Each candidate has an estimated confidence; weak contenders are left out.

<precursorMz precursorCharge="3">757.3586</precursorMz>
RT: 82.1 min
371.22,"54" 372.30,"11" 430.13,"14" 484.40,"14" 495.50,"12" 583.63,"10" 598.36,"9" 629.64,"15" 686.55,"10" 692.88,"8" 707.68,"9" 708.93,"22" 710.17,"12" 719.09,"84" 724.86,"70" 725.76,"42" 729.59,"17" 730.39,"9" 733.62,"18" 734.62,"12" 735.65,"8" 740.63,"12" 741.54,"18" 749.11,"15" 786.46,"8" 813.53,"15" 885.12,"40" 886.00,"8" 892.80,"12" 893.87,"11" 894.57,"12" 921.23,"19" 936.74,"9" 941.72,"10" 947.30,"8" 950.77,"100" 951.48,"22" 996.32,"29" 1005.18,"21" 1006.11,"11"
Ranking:
1. TC[Carbamidomethyl]PAPASGASLTS[Phospho]PSASYIPVR	55%
2. TC[Carbamidomethyl]PAPASGASLT[Phospho]SPSASYIPVR	15%
3. TC[Carbamidomethyl]PAPASGAS[Phospho]LTSPSASYIPVR	10%
4. anything else	20%
Too few site-determining ions to place the modification firmly.
Neutral mass: 2269.054 Da
Interpreted peaks (best match): y(3) (371.22), y(4) (484.40), y(8) (892.80), y(9) 2+ (495.50), y(11) 2+ (629.64), y(13) 2+ (729.59), y(18) 2+ (921.23), y(20) 2+ (1005.18), b(4) (430.13), b(6) (598.36), b(9) (813.53), b(15) 2+ (733.62), b(19) 2+ (950.77), b(18)-H2O 2+ (885.12), b(19)-H2O 2+ (941.72), precursor-H3PO4 3+ (724.86), y(3) 13C (372.30)

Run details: Taxon: Mus musculus. The study asks how aging changes the heart proteome and phosphoproteome in mice, and whether the mitochondria-targeted peptide elamipretide (SS-31) reverses these changes. Hearts from young mice, old mice, and old mice treated with elamipretide for 8 weeks were analysed by label-free shotgun proteomics. The sample: material: heart; extract: phosphopeptide enrichment (Fe-IMAC); method: LTQ Orbitrap Velos, CID ion trap MS/MS. Proteolysis was carried out with trypsin. Fragmentation method: CID. The fragment scans are low resolution (about ±0.5 m/z).